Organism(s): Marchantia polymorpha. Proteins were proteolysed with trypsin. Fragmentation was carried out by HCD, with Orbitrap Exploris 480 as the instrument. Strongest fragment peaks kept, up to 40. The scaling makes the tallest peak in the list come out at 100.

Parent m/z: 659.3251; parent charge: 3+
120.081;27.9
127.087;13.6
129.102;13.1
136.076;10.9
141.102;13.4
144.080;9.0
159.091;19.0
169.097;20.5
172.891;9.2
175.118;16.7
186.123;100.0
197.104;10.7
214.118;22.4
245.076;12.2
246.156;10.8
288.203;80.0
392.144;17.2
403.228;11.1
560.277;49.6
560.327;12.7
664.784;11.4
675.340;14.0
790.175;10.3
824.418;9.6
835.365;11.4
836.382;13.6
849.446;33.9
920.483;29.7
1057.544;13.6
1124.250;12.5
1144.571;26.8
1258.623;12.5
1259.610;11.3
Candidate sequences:
1. NVDEFLNSHAAFLDDLR, fairly high, 90%
Chemical formula: C87H130N24O29
Precursor error: +5.0 ppm
Intensity explained: 60%
Cleavages seen: 10 of 16
From protein: Uncharacterized protein (AXG93_3818s1270, A0A176VGT0)
Protein's organism: Marchantia polymorpha
Precursor neutral mass: 1974.953 Da
Fragment assignments: [(120.08, "F immonium"), (175.12, "y1"), (186.12, "a2"), (214.12, "b2"), (245.08, "int(DE)"), (288.20, "y2"), (392.14, "int(DEF)"), (403.23, "y3"), (824.42, "y14^2"), (849.45, "y7"), (920.48, "y8"), (1057.54, "y9"), (1144.57, "y10"), (1258.62, "y11")]